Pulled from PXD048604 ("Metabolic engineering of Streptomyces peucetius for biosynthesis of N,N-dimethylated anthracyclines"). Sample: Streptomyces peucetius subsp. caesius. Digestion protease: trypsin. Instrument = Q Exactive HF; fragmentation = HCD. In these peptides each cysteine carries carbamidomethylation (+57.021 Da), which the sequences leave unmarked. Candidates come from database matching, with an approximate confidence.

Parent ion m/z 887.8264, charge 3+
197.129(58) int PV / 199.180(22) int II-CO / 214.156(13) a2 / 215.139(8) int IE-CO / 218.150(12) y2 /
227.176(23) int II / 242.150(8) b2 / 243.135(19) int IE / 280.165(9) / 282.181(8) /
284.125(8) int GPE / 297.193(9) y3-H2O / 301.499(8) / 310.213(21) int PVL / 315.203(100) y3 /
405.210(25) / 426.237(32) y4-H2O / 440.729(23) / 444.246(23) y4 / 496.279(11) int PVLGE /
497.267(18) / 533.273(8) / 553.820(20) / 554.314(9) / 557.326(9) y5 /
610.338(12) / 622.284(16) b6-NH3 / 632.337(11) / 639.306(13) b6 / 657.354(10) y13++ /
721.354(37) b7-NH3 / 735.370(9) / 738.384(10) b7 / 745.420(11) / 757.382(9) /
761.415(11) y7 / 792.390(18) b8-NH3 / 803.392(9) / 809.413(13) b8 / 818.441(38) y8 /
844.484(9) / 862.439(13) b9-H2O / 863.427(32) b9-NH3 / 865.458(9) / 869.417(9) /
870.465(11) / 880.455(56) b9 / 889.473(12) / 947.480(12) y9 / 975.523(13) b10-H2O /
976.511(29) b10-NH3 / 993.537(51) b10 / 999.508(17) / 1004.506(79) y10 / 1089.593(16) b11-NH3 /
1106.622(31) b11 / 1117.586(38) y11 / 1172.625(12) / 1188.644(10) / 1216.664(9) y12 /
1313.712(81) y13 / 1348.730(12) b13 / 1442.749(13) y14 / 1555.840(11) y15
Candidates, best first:
1. QIGPENVAAIIIEPVLGEGGFIEPAK (high)
Chemical formula: C122H197N29O37
Precursor error: +5.6 ppm
Explained intensity: 79%
Bond coverage: 19 of 25